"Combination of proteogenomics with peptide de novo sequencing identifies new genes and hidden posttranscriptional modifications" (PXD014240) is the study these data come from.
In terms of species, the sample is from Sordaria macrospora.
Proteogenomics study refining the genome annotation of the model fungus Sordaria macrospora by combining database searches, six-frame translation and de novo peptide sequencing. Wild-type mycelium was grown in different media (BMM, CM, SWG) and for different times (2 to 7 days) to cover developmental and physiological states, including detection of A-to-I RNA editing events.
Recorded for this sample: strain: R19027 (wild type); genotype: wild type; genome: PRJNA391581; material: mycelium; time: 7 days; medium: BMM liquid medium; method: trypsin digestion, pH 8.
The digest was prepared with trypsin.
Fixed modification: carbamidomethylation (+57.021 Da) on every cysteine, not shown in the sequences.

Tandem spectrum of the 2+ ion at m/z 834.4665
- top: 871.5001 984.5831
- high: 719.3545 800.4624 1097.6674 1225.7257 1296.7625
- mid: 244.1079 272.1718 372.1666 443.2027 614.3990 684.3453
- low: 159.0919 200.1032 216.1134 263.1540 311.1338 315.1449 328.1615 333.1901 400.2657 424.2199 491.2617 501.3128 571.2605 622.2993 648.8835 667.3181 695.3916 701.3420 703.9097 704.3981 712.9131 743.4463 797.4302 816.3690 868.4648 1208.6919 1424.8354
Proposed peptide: GWQAQLIAGELTKPR
Estimated confidence: confident
Competing matches: n/a
Modified residues: none
Precursor mass error: +1.8 ppm
Share of listed intensity explained: 87%
Peptide ends: one end was not made by the enzyme
Annotation:
y2 272.1718
y3 400.2657
y4 501.3128
y5 614.3990
y6 743.4463
y7 800.4624
y8 871.5001
y9 984.5831
y10 1097.6674
y11 1225.7257
y12 1296.7625
y12++ 648.8835
y13++ 712.9131
b2 244.1079
b3 372.1666
b4 443.2027
b5 571.2605
b6 684.3453
b7 797.4302
b8 868.4648
y11-NH3 1208.6919
y13-H2O++ 703.9097
y13-NH3++ 704.3981
b6-NH3 667.3181
a2 216.1134
internal QA 200.1032
internal WQ 315.1449
internal QAQ 328.1615
imm W 159.0919